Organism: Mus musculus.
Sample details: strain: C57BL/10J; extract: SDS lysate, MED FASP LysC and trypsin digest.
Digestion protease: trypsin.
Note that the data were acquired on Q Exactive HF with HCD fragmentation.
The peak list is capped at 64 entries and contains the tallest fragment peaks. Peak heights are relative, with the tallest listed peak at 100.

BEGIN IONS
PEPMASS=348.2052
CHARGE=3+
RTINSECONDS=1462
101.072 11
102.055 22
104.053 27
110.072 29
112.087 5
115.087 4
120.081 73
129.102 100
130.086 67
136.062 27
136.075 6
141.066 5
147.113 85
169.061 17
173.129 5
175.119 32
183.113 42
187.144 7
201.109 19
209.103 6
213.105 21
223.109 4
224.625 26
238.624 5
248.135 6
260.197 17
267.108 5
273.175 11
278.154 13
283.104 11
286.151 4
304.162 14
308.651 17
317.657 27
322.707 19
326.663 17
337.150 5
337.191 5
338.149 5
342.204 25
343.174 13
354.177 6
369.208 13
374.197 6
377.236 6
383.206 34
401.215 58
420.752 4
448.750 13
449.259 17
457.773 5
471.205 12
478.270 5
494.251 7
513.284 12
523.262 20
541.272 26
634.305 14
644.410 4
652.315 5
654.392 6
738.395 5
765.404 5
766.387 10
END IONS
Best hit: QGNVVRELK
Estimated probability: 0.98
Alternative assignments: -
Modifications: none | Calculated mass: 1041.5931 Da | Share of listed intensity explained: 42% | Bond coverage: 5 of 8 | Precursor neutral mass: 1041.594 Da
Marked peaks:
y1	147.113
y2	260.197
y4 2+	273.175
y5	644.410
y5 2+	322.707
y8 2+	457.773
b8 2+	448.750
y1-H2O	129.102
y1-NH3	130.086
y7-NH3 2+	420.752
y8-NH3 2+	449.259
b2-NH3	169.061
b3-NH3	283.104
b7-H2O	765.404
b7-NH3	766.387
b7-H2O 2+	383.206
a1	101.072
p-H2O 3+	342.204
imm(E)	102.055
imm(R-NH3)	112.087